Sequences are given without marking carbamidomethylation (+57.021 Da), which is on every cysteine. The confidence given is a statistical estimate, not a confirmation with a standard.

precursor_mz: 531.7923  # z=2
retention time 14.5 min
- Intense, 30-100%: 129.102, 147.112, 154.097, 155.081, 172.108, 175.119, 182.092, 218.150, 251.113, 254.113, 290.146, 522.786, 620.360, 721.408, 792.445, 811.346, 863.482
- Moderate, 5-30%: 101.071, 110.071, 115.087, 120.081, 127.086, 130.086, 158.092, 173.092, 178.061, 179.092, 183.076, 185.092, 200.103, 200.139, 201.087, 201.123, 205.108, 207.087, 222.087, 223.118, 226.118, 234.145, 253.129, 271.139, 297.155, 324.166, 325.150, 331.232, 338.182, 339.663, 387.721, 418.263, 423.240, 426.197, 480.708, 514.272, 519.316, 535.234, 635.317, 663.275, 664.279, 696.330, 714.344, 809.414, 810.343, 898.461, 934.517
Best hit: QAAATTTSLAK, probability 99%
Modified residues: none; Formula: C44H79N13O17; Calculated mass: 1061.5717 Da; Error: -1.5 ppm; Bond coverage: 10 of 10; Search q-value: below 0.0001; Precursor neutral mass: 1061.570 Da
Assignments:
- y1, 147.112
- y2, 218.150
- y3, 331.232
- y4, 418.263
- y5, 519.316
- y6, 620.360
- y7, 721.408
- y8, 792.445
- y9, 863.482
- y10, 934.517
- b2, 200.103
- b3, 271.139
- y1-H2O, 129.102
- y1-NH3, 130.086
- y2-H2O, 200.139
- y2-NH3, 201.123
- y8-H2O++, 387.721
- y9-H2O++, 423.240
- b2-H2O, 182.092
- b2-NH3, 183.076
- b3-H2O, 253.129
- b3-NH3, 254.113
- b4-H2O, 324.166
- b4-NH3, 325.150
- b5-NH3, 426.197
- b8-H2O, 714.344
- b10-H2O, 898.461
- a1, 101.071
- a2, 172.108
- prec-H2O++, 522.786
- int. AT-H2O, 155.081
- int. AT, 173.092

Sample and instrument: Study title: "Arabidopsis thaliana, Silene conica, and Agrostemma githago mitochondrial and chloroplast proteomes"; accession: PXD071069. The sample: organism: Arabidopsis thaliana; strain: Col-0; material: purified chloroplasts from rosette leaves; time: about 9 weeks after sowing; medium: potting mix, short day (10 h light); extract: PreOmics iST lysis, S-trap tryptic digest. Enzyme used for proteolysis: trypsin. The instrument was Q Exactive HF, and the fragmentation method was HCD.